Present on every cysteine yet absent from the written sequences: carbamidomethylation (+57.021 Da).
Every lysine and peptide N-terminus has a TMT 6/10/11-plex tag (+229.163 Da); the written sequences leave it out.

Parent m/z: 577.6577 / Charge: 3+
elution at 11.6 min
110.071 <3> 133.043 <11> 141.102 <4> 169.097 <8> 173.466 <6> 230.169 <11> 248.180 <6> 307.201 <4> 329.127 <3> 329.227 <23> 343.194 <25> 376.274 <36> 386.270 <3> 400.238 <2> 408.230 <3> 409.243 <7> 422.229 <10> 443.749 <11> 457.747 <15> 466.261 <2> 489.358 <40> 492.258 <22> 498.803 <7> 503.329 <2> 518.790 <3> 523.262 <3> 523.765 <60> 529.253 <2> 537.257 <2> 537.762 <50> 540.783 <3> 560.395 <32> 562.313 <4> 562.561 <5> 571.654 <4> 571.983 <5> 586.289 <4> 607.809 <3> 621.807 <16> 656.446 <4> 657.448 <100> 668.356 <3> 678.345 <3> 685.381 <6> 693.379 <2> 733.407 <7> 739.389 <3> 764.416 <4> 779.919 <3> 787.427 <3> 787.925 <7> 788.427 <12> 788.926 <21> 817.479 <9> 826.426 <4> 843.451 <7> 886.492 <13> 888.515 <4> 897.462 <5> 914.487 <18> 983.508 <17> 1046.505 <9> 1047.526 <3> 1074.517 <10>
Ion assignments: 376.274 y1, 489.358 y2, 560.395 y3, 657.448 y4, 329.227 y4^2, 817.479 y5, 409.243 y5^2, 888.515 y6, 386.270 b1, 685.381 b4, 343.194 b4^2, 843.451 b6, 422.229 b6^2, 914.487 b7, 457.747 b7^2, 1074.517 b8, 537.762 b8^2, 586.289 b9^2, 621.807 b10^2, 678.345 b11^2, 668.356 b4-NH3, 739.389 b5-NH3, 826.426 b6-NH3, 897.462 b7-NH3, 529.253 b8-NH3^2, 886.492 a7, 571.654 precursor-H2O^3, 571.983 precursor-NH3^3, 141.102 int(PA-CO), 169.097 int(PA), 329.127 int(ACP), 133.043 immonium C(cam), 230.169 intact tag
Likeliest peptide: RPSDASACPALK
Confidence: firm, 99%
Alternative assignments: -
Mods: only the fixed ones
Chemical formula: C68[13C]8H129N19[15N]2O22S
Share of listed intensity explained: 67%
Cleavages seen: 8 of 11
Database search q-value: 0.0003
From protein: Uncharacterized protein (CTHT_0019290, G0S315)
Position in protein: 61-72
Species: Chaetomium thermophilum
Order not shown by the fragments: P2-D4, A5-S6

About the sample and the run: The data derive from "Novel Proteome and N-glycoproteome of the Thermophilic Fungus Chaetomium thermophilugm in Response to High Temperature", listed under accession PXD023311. The material is from Thermochaetoides thermophila. The sample: strain: CGMCC 3.17990; material: mycelium; medium: CCM medium; time: 3 days growth; temperature: 30, 50 and 55 °C mixed in one TMT set; fraction: 12. Enzyme: trypsin. The peptide ions were fragmented by HCD; the mass spectrometer was Q Exactive Plus.